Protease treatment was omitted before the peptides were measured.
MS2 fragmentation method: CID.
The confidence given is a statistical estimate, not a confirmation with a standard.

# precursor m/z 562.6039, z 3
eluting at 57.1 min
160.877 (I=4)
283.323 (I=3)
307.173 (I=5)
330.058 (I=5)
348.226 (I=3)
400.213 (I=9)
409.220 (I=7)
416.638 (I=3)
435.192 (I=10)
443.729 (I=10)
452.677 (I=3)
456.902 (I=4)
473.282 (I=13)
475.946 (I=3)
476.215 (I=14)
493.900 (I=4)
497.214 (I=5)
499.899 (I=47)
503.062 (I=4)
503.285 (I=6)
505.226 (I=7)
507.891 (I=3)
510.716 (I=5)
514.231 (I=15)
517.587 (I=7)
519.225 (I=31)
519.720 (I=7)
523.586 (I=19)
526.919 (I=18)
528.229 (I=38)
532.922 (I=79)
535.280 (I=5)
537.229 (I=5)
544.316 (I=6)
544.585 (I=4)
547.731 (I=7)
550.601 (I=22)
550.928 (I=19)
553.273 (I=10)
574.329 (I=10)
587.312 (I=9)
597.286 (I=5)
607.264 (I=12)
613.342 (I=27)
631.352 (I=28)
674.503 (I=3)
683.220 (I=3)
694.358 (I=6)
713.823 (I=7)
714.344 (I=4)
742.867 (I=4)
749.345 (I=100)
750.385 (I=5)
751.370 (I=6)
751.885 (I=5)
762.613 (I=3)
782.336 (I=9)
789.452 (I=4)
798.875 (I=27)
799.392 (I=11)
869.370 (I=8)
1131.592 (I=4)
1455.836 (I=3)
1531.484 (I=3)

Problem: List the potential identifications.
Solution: AGHQTSAESWGTGRAVA
ID confidence: 99%

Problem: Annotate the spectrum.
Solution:
307.173,y7-H2O²⁺
400.213,y8-H2O²⁺
409.220,y8²⁺
435.192,b9²⁺
443.729,y9-H2O²⁺
473.282,y5
519.225,b10-H2O²⁺
519.720,b10-NH3²⁺
528.229,b10²⁺
547.731,b11-H2O²⁺
574.329,y6
607.264,b12²⁺
613.342,y7-H2O
631.352,y7
713.823,b14²⁺
749.345,b15²⁺
782.336,b8
798.875,b16²⁺
869.370,b9

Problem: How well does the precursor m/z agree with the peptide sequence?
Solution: Compared with the calculated m/z (562.6045), the error amounts to -1.1 ppm.

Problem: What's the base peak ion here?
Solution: mz=749.345; ion=b15²⁺; description=the first 15 residues (AGHQTSAESWGTGRA), charge 2+